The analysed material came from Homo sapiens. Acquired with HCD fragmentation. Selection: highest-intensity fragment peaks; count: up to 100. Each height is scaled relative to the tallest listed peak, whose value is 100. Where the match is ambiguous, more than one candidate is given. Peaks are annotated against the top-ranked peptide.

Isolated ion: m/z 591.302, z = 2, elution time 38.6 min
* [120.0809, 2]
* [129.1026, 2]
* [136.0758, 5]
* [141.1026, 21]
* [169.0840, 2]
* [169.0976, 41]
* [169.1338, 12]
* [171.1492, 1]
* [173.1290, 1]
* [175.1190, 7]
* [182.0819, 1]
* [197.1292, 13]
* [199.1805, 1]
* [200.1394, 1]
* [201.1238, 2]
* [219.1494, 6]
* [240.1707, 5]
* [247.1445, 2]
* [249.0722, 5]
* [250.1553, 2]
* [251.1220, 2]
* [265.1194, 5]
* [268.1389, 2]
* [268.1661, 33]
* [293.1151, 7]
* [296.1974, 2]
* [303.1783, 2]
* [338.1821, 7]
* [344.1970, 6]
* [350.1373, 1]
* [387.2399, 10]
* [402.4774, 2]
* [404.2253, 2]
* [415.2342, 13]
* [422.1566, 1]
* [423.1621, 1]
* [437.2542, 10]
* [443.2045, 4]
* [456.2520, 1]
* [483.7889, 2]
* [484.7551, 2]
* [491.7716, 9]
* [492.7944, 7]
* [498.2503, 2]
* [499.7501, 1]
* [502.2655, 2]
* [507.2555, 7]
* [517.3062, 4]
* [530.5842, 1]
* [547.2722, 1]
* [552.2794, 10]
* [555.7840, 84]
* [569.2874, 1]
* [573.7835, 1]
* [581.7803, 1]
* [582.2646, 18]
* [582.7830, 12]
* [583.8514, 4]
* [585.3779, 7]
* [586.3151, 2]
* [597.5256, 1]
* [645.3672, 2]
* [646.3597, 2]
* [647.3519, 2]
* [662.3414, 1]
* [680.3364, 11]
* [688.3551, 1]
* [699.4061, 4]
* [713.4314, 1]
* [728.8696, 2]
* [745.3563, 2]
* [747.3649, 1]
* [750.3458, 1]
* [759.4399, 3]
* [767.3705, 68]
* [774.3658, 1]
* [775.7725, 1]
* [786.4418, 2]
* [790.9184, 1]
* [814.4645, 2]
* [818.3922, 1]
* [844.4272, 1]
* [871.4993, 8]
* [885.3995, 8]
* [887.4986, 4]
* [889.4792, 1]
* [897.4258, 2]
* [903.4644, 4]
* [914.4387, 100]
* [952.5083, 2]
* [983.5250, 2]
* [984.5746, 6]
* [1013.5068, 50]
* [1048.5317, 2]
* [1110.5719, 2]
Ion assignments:
  120.0809 F immonium
  136.0758 Y immonium
  141.1026 a2+
  169.0976 b2+
  169.1338 internal PV-CO
  175.1190 y1+
  197.1292 internal PV
  219.1494 internal VF-CO
  240.1707 a3+
  247.1445 internal VF
  250.1553 b3-H2O+
  268.1661 b3+
  338.1821 y2+
  344.1970 internal PVF
  387.2399 a4+
  415.2342 b4+
  437.2542 y3+
  498.2503 y8-H2O++
  502.2655 b5+
  507.2555 y8++
  547.2722 y9-NH3++
  552.2794 y4+
  555.7840 y9++
  582.7830 prec-NH3++
  680.3364 y5+
  745.3563 b7+
  750.3458 y6-NH3+
  767.3705 y6+
  844.4272 b8+
  914.4387 y7+
  1013.5068 y8+
  1110.5719 y9+
Proposed peptides:
* APVFSQDVYR, 99%
Modifications: none | Molecular formula: C54H80N14O16 | Share of listed intensity explained: 76% | Cleavages seen: 9 of 9 | Source protein: Protocadherin gamma-B4 (PCDHGB4, Q9UN71) | Residues: 239-248 | Protein's organism: Homo sapiens | Observed mass: 1180.589 Da | Residues whose order the peaks leave open: none